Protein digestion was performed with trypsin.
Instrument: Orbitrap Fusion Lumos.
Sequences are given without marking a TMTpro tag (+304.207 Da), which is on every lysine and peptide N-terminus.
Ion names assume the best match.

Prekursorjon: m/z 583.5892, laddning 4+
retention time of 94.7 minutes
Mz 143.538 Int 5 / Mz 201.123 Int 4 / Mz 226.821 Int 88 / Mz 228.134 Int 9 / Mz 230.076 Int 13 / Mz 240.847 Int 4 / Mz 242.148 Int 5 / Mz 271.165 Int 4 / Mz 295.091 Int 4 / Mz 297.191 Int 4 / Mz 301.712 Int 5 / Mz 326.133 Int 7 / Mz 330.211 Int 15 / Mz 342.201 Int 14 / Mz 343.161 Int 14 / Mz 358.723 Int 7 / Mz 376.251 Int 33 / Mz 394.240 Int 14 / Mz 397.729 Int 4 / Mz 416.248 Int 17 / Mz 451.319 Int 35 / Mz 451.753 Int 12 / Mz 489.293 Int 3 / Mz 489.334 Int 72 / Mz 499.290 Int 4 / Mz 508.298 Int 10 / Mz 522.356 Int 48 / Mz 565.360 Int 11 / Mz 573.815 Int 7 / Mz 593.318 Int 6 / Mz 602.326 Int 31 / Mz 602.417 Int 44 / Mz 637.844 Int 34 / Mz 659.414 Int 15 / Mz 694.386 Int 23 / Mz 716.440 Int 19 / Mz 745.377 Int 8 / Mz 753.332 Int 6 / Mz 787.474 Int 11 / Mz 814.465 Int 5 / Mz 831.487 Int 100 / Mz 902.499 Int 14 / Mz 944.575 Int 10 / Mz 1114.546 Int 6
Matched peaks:
451.319: y1+
522.356: y2+
659.414: y3+
330.211: y3++
716.440: y4+
358.723: y4++
787.474: y5+
394.240: y5++
902.499: y6+
451.753: y6++
508.298: y7++
573.815: y8++
602.326: y9++
637.844: y10++
694.386: y11++
376.251: b1+
489.334: b2+
602.417: b3+
831.487: b5+
944.575: b6+
499.290: y7-H2O++
593.318: y9-H2O++
814.465: b5-NH3+
228.134: internal IN
230.076: internal ND
242.148: internal LAG
342.201: internal DIL
343.161: internal IND
Top hit: AIINDILAGMLDAGHAK
Confidence: 99%
Also possible: -
Modified residues: only the fixed ones
Mass error: -0.0 ppm
Explained intensity: 78%
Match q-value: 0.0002
Observed mass: 2330.328 Da
Order not fixed by the main ion series: N4-D5